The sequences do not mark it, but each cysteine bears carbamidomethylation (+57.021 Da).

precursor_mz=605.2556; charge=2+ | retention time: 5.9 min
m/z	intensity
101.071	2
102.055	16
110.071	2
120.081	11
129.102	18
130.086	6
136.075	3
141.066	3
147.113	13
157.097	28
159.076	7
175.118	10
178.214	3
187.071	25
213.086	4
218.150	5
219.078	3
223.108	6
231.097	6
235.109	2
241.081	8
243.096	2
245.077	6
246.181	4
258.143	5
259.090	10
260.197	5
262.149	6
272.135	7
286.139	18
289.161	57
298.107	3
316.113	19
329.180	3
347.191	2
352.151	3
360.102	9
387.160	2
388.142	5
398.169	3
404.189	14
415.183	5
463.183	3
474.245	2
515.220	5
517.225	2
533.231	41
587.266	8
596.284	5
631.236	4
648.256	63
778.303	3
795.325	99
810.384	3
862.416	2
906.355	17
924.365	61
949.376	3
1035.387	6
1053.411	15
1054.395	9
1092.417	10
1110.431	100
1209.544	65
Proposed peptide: VGEEFDEDNR 99%
Chemical formula: C49H72N14O22
Precursor mass error: +1.7 ppm
Cleavages seen: 9 of 9
Fragment matches:
y1: 175.118
y2: 289.161
y3: 404.189
y4: 533.231
y5: 648.256
y6: 795.325
y6(2+): 398.169
y7: 924.365
y8: 1053.411
y9: 1110.431
b2: 157.097
b3: 286.139
b4: 415.183
b9: 1035.387
y2-NH3: 272.135
y3-NH3: 387.160
y4-H2O: 515.220
y5-NH3: 631.236
y6-NH3: 778.303
y7-H2O: 906.355
y9-H2O: 1092.417
a2: 129.102
a3: 258.143
internal GE-CO: 159.076
internal GE: 187.071
internal EE-CO: 231.097
internal EE-H2O: 241.081
internal DE: 245.077
internal EE: 259.090
internal GEE: 316.113
internal DED: 360.102
internal GEEF: 463.183
E immonium: 102.055
F immonium: 120.081

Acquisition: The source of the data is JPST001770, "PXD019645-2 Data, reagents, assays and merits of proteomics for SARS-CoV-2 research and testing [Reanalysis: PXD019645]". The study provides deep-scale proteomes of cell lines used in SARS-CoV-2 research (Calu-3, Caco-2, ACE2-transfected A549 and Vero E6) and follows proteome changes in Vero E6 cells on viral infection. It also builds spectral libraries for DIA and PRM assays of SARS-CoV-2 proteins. Protein cleavage by trypsin. Instrument = Orbitrap Fusion Lumos.